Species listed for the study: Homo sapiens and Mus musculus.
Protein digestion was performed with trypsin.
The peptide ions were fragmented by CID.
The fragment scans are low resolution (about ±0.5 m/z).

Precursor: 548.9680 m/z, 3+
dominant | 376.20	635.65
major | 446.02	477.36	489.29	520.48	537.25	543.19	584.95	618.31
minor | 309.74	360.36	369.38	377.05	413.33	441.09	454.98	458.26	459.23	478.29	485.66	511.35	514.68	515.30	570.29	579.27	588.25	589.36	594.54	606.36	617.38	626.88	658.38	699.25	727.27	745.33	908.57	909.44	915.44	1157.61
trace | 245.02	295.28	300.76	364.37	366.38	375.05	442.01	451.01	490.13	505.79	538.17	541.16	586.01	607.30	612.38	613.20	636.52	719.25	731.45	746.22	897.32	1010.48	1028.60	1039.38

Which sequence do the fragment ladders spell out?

From precursor m/z 548.9680 and charge 3+, the neutral mass comes to 1643.882 Da.

In the y series, reading runs from the C-terminus and begins at water plus a proton (19.018):
y1 376.20: +357.18 = K(+229.16)
y2 477.36: +101.16 = T
y3 606.36: +129.00 = E
Difference between MH+ and the last y ion: 1038.53 = a stretch that the mass alone does not identify

Series: b; read from: N-terminus; start: a proton (1.007):
b? 658.38: +657.37 = possibly A + K(+229.16), after taking off the terminal +229.16
b? 745.33: +86.95 = S
b? 908.57: +163.24 = Y
b? 1039.38: +130.81 = M
Difference between MH+ less water and the last b ion: 587.50 = a stretch that the mass alone does not identify

That gives (657.37 Da)SYMETK[+229.1629]; these steps do not settle the rest.

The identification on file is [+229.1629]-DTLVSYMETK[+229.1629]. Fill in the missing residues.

[+229.1629]-DTLV accounts for the 657.37 gap (calc. 657.390).
The whole peptide comes to 1643.885 Da, against 1643.882 measured.

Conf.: confident
Explained peaks:
m/z 369.38: y4++
m/z 376.20: y1+
m/z 377.05: y1+ iso1
m/z 446.02: b6-H2O++ or b2+
m/z 451.01: y5++
m/z 454.98: b6++
m/z 459.23: y2-H2O+
m/z 477.36: y2+
m/z 478.29: y2+ iso1
m/z 520.48: b7++
m/z 543.19: parent-H2O+++
m/z 584.95: b8++
m/z 588.25: y3-H2O+
m/z 606.36: y3+
m/z 607.30: y3+ iso1
m/z 635.65: b9++
m/z 658.38: b4+
m/z 745.33: b5+
m/z 746.22: b5+ iso1
m/z 908.57: b6+
m/z 909.44: b6+ iso1
m/z 1039.38: b7+